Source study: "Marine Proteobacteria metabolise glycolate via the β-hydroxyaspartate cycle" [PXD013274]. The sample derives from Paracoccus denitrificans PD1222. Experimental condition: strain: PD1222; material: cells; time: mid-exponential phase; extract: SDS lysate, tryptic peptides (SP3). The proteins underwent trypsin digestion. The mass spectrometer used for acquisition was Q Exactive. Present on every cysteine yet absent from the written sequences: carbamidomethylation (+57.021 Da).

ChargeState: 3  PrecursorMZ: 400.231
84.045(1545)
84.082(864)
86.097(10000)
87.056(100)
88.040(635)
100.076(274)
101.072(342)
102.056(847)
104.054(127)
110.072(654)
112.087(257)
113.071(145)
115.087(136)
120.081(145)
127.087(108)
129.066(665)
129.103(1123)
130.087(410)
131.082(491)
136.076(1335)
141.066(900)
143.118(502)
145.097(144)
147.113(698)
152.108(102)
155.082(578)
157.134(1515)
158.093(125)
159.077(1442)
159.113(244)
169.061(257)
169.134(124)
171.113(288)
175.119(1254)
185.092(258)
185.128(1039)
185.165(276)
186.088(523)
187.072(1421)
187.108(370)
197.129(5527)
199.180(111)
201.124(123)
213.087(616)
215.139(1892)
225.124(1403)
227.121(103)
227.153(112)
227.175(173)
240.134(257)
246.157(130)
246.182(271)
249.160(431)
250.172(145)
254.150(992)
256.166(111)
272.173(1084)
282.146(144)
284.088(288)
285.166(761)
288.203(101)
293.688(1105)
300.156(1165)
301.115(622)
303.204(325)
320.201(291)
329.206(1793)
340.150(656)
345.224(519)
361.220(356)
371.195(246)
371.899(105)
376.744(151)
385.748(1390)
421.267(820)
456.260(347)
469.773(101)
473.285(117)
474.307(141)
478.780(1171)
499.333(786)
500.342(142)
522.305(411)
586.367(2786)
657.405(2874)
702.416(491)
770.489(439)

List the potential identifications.
ELDALASVKPR
Assignment confidence: very high

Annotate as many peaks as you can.
84.045 imm E-H2O | 84.082 imm K-NH3 | 86.097 imm L/I | 88.040 imm D | 102.056 a1 | 112.087 imm R-NH3 | 131.082 int AS-CO | 141.066 int AS-H2O | 157.134 int AL-CO | 158.093 y1-NH3 | 159.077 int AS | 159.113 int SV-CO | 175.119 y1 | 185.128 int AL | 187.072 int DA | 187.108 int SV | 215.139 a2 | 225.124 b2-H2O | 250.172 y4++ | 256.166 int ALA | 272.173 y2 | 293.688 y5++ | 300.156 int LDA | 320.201 y6-H2O++ | 329.206 y6++ | 340.150 b3-H2O | 371.195 int DALA | 376.744 y7-H2O++ | 385.748 y7++ | 421.267 y8++ | 469.773 y9-H2O++ | 478.780 y9++ | 499.333 y4 | 586.367 y5 | 657.405 y6 | 770.489 y7

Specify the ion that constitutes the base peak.
The signal at m/z 86.097 corresponds to imm L/I, namely the immonium ion of leucine or isoleucine.

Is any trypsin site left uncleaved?
None were missed.

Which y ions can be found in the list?
y1, y2, y4, y5, y6, y7, y8 and y9.